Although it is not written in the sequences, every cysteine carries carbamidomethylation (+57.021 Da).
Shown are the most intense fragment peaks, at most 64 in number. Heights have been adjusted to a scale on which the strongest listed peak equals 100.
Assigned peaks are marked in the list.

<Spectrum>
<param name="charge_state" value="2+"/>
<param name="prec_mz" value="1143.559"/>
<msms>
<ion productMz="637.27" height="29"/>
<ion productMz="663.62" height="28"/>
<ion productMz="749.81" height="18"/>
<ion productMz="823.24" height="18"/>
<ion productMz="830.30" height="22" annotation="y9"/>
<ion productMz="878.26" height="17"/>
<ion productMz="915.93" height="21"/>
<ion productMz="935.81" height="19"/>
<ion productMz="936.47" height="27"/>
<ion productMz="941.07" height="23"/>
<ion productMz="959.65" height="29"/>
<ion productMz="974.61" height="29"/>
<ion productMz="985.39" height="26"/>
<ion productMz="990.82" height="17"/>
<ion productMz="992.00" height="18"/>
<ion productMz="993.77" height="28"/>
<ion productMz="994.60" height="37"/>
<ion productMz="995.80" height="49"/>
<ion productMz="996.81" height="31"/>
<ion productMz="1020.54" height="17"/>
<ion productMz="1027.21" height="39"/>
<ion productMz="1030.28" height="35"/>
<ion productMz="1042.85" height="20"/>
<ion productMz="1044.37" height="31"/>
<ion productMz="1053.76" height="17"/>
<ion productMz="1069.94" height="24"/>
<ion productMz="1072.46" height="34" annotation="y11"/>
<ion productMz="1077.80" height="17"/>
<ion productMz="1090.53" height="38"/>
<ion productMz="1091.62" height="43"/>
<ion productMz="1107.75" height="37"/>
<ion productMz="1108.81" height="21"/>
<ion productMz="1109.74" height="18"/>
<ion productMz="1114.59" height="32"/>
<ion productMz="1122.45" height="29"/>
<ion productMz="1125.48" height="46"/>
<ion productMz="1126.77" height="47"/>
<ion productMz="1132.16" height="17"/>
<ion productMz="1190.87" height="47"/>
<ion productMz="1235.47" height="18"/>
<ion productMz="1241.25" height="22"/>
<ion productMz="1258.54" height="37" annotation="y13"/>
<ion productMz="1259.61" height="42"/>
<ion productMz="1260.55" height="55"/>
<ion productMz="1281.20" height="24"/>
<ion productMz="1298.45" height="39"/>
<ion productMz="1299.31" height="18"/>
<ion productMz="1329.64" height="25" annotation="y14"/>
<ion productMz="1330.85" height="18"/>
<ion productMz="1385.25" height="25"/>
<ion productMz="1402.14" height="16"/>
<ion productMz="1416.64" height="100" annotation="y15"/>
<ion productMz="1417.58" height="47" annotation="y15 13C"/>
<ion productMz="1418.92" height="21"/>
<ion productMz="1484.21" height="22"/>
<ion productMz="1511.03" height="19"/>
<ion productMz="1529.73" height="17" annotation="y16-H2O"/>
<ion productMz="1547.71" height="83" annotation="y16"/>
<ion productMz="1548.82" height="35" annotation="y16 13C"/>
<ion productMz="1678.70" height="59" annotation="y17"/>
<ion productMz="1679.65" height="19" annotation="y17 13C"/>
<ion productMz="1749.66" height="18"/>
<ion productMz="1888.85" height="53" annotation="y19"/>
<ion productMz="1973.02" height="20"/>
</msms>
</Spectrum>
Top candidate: LGINPIMMSAGELESGNAGEPAK
Match probability: 90%
Mods: none
Elemental formula: C96H160N26O34S2
Calculated mass: 2285.1032 Da
Intensity explained: 27%
Bond coverage: 8 of 22
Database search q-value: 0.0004
Residues the ladder does not order: L1-N4, P5-I6, G11-E12, L13-E14, S15-K23

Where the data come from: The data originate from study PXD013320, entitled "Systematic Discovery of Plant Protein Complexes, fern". Biological source: Ceratopteris richardii. Protease for the digest: trypsin. Acquisition was done on Orbitrap Fusion. Fragment masses are of low resolution, good to about 0.5 m/z.